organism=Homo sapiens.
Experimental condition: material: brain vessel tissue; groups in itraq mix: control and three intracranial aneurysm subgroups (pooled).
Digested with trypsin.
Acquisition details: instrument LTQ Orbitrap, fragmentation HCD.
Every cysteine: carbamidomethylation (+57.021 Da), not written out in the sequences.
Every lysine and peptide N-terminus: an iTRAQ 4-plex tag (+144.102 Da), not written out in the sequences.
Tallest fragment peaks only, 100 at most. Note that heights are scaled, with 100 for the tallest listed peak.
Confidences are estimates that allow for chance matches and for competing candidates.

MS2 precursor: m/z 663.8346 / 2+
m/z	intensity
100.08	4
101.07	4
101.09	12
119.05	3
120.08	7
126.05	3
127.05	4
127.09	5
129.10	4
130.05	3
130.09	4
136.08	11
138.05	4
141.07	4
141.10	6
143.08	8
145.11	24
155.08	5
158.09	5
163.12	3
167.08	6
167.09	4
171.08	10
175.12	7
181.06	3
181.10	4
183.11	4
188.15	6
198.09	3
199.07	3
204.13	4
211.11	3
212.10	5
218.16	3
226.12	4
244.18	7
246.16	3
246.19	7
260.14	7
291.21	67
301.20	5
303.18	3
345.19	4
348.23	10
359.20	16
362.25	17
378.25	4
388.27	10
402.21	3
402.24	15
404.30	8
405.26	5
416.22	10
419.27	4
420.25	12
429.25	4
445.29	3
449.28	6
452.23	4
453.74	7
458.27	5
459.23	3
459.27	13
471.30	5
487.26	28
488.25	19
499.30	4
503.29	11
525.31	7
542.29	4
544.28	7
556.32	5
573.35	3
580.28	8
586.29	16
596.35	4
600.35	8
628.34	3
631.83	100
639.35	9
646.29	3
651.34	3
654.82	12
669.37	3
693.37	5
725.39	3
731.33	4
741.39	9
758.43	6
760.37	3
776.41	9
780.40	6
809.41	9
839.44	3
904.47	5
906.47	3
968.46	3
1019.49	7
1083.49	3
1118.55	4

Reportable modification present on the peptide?
Yes, the peptide has oxidation on M7.

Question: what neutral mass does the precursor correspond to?
1325.655 Da, found by subtracting 1.00728 from the m/z and multiplying the difference by 2.

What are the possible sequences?
VDGALCM[Oxidation]EK
Probability: 99%
Also possible: none found

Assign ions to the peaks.
145.11,tag ion
244.18,b1
291.21,y1
359.20,b2
402.24,y2-H2O
416.22,b3
420.25,y2
459.27,a4
487.26,b4
503.29,y3-CH4SO
600.35,b5
631.83,prec-CH4SO++
654.82,prec-H2O++
760.37,b6
776.41,y5-CH4SO
904.47,y7-CH4SO
968.46,y7
1019.49,y8-CH4SO
1083.49,y8

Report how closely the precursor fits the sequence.
Since the calculated m/z is 663.8354, the error works out to -1.2 ppm.